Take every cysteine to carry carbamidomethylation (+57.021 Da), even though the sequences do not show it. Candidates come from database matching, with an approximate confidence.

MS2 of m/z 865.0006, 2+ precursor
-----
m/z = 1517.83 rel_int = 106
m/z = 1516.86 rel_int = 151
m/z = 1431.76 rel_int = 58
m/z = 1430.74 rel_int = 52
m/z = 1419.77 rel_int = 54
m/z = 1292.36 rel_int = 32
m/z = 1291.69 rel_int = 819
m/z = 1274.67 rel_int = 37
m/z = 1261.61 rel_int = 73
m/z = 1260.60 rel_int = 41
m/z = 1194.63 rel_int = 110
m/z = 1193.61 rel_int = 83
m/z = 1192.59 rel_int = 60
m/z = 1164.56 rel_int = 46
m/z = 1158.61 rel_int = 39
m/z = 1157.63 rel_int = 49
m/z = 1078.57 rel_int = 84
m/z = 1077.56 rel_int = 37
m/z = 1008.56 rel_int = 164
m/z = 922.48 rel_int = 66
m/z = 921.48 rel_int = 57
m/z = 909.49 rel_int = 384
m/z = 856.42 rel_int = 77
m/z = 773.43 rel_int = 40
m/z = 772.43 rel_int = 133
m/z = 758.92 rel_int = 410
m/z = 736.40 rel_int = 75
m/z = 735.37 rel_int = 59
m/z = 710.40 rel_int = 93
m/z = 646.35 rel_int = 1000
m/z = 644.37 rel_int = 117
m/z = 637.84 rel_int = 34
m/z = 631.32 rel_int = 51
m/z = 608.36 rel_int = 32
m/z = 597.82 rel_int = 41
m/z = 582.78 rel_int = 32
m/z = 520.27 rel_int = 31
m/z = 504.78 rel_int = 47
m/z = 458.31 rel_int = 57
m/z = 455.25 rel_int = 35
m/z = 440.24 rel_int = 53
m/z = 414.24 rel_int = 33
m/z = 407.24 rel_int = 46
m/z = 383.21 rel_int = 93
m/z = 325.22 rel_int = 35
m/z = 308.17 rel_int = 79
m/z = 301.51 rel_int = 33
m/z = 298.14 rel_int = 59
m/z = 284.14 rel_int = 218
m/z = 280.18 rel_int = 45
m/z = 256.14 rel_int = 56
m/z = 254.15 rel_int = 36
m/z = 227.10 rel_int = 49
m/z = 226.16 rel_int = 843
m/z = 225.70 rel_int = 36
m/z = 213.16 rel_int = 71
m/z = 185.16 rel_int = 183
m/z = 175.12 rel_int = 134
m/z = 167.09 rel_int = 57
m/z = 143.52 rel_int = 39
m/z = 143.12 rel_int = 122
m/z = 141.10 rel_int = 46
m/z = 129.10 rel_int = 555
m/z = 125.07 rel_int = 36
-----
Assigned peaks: 175.12: y1 | 458.31: y4 | 644.37: y6 | 772.43: y7 | 909.49: y8 | 455.25: y8 2+ | 1008.56: y9 | 504.78: y9 2+ | 1194.63: y10 | 597.82: y10 2+ | 1291.69: y11 | 646.35: y11 2+ | 1419.77: y12 | 710.40: y12 2+ | 758.92: y13 2+ | 213.16: b2 | 1274.67: y11-NH3 | 637.84: y11-NH3 2+ | 185.16: a2 | 226.16: internal-PK | 256.14: internal-PW-CO | 284.14: internal-PW | 325.22: internal-VPK | 383.21: internal-PWV | 520.27: internal-PWVH | 608.36: internal-PKPWV
Possible peptides:
* IVPKPWVHQGELAVR (prob. 99%)
PTMs: none
Precursor error: +1.8 ppm
Share of listed intensity explained: 66%
Bonds covered: 10 of 14
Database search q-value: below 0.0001
Neutral mass: 1727.987 Da

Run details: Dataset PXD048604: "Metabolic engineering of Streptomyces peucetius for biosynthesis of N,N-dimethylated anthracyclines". The sample was obtained from Streptomyces peucetius subsp. caesius. Digestion: trypsin. The mass spectrometer used was Q Exactive HF, with HCD as the fragmentation method.